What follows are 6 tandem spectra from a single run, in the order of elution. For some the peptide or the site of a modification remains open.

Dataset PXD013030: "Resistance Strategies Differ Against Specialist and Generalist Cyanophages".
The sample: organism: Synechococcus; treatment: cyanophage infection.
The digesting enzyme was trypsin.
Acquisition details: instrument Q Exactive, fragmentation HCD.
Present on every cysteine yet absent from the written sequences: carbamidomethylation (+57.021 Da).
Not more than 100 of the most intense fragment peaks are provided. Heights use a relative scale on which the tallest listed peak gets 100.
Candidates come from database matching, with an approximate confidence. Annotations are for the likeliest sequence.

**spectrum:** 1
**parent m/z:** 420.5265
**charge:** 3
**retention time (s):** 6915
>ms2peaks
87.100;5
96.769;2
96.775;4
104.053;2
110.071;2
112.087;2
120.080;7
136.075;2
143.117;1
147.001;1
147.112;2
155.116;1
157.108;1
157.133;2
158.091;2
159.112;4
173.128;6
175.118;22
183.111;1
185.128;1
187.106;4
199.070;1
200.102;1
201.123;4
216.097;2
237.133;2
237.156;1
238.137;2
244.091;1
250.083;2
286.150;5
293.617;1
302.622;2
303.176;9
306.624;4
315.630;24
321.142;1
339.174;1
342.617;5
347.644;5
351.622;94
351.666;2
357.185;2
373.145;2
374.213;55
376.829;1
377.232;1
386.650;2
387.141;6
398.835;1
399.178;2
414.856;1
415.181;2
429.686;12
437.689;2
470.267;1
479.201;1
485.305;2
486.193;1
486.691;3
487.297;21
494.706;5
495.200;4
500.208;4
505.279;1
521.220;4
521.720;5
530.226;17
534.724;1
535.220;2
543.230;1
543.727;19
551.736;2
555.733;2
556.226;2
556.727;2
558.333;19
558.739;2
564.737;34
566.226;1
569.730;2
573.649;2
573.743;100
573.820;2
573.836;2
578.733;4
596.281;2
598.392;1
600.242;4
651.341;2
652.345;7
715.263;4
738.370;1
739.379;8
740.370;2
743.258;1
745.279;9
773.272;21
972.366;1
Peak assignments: 175.12 y1 | 303.18 y2 | 374.21 y3 | 487.30 y4 | 558.33 y5 | 437.69 y7++ | 494.71 y8++ | 530.23 y9++ | 573.74 y10++ | 201.12 b2 | 773.27 b7 | 157.11 y1-H2O | 158.09 y1-NH3 | 286.15 y2-NH3 | 357.19 y3-NH3 | 470.27 y4-NH3 | 347.64 y6-NH3++ | 486.19 y8-NH3++ | 521.22 y9-H2O++ | 521.72 y9-NH3++ | 564.74 y10-H2O++ | 183.11 b2-H2O | 173.13 a2 | 745.28 a7 | 157.13 int. AI-CO | 185.13 int. AI | 200.10 int. AQ | 112.09 imm. R-NH3 | 136.08 imm. Y
Best candidate: LSANYDAIAQR with a calcium ion in place of two protons (+37.947 Da) (unlocalised) 90%
Neutral mass: 1258.558 Da

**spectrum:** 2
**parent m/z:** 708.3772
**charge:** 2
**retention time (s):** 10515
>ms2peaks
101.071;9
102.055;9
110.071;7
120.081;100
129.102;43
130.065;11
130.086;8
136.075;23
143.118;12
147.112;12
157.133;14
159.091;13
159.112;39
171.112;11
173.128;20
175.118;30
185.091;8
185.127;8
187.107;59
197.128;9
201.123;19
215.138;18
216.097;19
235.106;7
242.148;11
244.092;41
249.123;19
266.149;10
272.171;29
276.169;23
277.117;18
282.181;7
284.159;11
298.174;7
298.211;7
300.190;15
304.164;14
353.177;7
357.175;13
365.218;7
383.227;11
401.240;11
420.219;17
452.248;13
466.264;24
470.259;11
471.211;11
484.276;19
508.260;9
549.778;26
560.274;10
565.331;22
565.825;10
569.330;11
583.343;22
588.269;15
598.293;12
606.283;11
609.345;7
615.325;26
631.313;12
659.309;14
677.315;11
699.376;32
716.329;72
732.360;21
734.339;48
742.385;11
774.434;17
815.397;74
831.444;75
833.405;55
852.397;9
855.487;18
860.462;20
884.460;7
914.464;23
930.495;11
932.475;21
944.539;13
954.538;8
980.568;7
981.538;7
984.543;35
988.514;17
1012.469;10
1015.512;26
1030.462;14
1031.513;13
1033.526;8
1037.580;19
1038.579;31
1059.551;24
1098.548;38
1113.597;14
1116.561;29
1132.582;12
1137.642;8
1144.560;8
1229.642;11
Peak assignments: 175.12 y1 | 420.22 y4 | 606.28 y6 | 677.32 y7 | 734.34 y8 | 833.41 y9 | 932.48 y10 | 1015.51 y11 | 508.26 y11++ | 1116.56 y12 | 1229.64 y13 | 615.33 y13++ | 187.11 b2 | 300.19 b3 | 401.24 b4 | 484.28 b5 | 583.34 b6 | 588.27 y6-H2O | 659.31 y7-H2O | 716.33 y8-H2O | 815.40 y9-H2O | 914.46 y10-H2O | 1098.55 y12-H2O | 549.78 y12-H2O++ | 282.18 b3-H2O | 383.23 b4-H2O | 466.26 b5-H2O | 565.33 b6-H2O | 159.11 a2 | 699.38 parent-H2O++ | 185.09 int. TT[Dehydrated] | 197.13 int. IT-H2O | 215.14 int. IT | 266.15 int. TT[Dehydrated]V-H2O | 284.16 int. TT[Dehydrated]V | 298.17 int. ITT[Dehydrated]
Best candidate: SVITT[Dehydrated]VVGAADSASR 70%; else SVIT[Dehydrated]TVVGAADSASR 15%
Neutral mass: 1414.740 Da

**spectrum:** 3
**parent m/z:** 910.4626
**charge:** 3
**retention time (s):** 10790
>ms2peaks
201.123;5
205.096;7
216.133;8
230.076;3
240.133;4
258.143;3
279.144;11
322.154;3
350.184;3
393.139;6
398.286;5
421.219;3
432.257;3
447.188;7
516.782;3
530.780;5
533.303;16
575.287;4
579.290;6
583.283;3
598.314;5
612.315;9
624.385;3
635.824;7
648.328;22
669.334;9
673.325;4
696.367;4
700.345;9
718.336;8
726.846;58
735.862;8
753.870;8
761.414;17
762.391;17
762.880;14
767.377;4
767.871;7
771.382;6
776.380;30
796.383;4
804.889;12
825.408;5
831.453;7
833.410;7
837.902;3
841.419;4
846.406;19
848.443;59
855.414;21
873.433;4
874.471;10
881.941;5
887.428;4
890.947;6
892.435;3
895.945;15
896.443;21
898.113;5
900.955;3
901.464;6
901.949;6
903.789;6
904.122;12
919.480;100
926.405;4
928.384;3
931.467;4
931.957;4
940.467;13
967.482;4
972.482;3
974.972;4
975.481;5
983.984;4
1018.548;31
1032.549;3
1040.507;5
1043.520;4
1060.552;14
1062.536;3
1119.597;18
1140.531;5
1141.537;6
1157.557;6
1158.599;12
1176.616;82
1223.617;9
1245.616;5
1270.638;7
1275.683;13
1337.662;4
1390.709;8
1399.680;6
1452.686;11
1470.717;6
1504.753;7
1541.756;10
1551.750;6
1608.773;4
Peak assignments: 432.26 y4 | 533.30 y5 | 648.33 y6 | 761.41 y7 | 848.44 y8 | 919.48 y9 | 1018.55 y10 | 1119.60 y11 | 1176.62 y12 | 1275.68 y13 | 1390.71 y14 | 1504.75 y15 | 398.29 b3 | 624.39 b5 | 874.47 b7 | 1060.55 b8 | 530.78 b8++ | 1223.62 b9 | 612.32 b9++ | 1337.66 b10 | 669.33 b10++ | 1452.69 b11 | 726.85 b11++ | 1551.75 b12 | 776.38 b12++ | 1608.77 b13 | 804.89 b13++ | 855.41 b14++ | 940.47 b16++ | 983.98 b17++ | 901.46 y9-H2O | 1158.60 y12-H2O | 825.41 y16-H2O++ | 1043.52 b8-NH3 | 718.34 b11-NH3++ | 767.38 b12-H2O++ | 767.87 b12-NH3++ | 796.38 b13-NH3++ | 846.41 b14-H2O++ | 895.95 b15-H2O++ | 896.44 b15-NH3++ | 931.47 b16-H2O++ | 931.96 b16-NH3++ | 974.97 b17-H2O++ | 903.79 parent-H2O+++ | 904.12 parent-NH3+++ | 201.12 int. TV | 230.08 int. ND | 240.13 int. VGT-H2O | 258.14 int. VGT | 393.14 int. YND | 975.48 b17-H2O++ M+1
Best candidate: IKRPESYWYNDVGTVASIDTSGIR via the M+2 peak 99%
Monoisotopic mass: 2726.3664 Da
Cleavages seen: 16 of 23
Neutral mass: 2728.366 Da (M+2 peak)
Stretches of unproven order: I1-R3, P4-E5, S6-Y7, S21-R24

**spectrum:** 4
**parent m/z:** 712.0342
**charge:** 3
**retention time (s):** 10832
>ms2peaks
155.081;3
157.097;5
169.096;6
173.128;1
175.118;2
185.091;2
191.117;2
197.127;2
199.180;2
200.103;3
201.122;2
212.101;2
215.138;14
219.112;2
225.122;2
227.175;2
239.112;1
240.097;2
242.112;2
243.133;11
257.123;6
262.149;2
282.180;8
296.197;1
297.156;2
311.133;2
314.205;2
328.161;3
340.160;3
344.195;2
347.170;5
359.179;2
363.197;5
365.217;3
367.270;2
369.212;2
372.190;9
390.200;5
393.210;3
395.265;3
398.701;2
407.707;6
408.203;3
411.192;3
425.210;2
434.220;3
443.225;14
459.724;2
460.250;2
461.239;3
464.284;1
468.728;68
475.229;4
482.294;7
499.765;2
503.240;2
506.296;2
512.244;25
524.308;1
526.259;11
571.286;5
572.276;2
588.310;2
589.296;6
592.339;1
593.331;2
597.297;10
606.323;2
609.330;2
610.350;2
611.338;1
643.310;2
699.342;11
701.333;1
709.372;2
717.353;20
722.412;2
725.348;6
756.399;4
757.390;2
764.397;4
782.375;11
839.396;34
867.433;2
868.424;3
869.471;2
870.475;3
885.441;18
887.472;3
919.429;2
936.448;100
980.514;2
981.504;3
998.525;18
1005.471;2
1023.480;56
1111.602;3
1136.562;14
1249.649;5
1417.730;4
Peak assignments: none made
Best candidate: unassigned
Neutral mass: 2133.081 Da

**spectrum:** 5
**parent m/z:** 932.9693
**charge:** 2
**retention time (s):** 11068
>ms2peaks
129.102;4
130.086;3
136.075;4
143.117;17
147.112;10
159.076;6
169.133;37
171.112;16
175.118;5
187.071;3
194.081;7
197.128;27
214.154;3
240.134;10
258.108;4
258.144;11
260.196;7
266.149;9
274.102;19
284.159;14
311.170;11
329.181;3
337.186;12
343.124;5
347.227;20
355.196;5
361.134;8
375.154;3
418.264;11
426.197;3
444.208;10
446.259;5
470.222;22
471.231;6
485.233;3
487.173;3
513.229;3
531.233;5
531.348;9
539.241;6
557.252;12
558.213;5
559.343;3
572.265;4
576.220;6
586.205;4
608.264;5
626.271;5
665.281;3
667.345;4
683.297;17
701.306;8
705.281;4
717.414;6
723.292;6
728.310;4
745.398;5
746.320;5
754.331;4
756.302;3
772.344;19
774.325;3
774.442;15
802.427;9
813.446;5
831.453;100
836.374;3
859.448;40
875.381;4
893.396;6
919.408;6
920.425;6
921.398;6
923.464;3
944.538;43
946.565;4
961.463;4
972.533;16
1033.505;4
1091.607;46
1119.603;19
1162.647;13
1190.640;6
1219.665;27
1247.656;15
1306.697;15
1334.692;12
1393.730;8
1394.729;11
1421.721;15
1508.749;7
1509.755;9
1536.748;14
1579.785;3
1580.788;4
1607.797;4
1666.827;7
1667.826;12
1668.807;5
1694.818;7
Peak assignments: none made
Best candidate: none found
Neutral mass: 1863.924 Da

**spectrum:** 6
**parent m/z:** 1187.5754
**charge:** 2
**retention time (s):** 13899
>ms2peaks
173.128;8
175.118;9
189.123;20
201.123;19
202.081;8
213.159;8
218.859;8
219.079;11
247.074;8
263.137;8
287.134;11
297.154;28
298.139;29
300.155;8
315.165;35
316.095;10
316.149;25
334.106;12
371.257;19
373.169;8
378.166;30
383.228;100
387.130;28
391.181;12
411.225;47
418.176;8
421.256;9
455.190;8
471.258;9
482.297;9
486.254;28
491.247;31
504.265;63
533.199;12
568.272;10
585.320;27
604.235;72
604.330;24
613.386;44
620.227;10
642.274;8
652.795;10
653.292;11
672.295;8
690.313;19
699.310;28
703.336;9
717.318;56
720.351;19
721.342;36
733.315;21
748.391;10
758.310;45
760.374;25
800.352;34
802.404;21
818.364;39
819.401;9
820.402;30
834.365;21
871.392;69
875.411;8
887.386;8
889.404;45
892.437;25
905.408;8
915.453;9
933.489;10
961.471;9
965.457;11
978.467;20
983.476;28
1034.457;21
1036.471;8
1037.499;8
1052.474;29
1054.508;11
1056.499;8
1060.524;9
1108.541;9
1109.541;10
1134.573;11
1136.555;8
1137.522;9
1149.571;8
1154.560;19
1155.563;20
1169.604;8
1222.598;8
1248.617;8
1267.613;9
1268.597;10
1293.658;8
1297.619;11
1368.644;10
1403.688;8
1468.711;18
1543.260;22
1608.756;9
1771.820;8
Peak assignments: 189.12 y2 | 391.18 y4 | 504.27 y5 | 247.07 b2 | 334.11 b3 | 533.20 b5 | 604.24 b6 | 717.32 b7 | 818.36 b8 | 889.40 b9 | 1052.47 b10 | 1608.76 b15 | 1771.82 b16 | 373.17 y4-H2O | 486.25 y5-H2O | 585.32 y6-H2O | 748.39 y7-H2O | 1468.71 y13-NH3 | 316.10 b3-H2O | 387.13 b4-H2O | 699.31 b7-H2O | 800.35 b8-H2O | 871.39 b9-H2O | 1034.46 b10-H2O | 219.08 a2 | 287.13 int. SAQ | 298.14 int. IN[Deamidated]S-H2O | 316.15 int. IN[Deamidated]S | 378.17 int. DYV | 418.18 int. MSAQ | 491.25 int. LDYV
Best candidate: DMSAQALTAYNTLLDYVIN[Deamidated]SLG 90%
Monoisotopic mass: 2373.1410 Da
Cleavages seen: 13 of 21
Neutral mass: 2373.136 Da
Stretches of unproven order: D1-M2, A4-Q5, N11-D15, N19-S20, L21-G22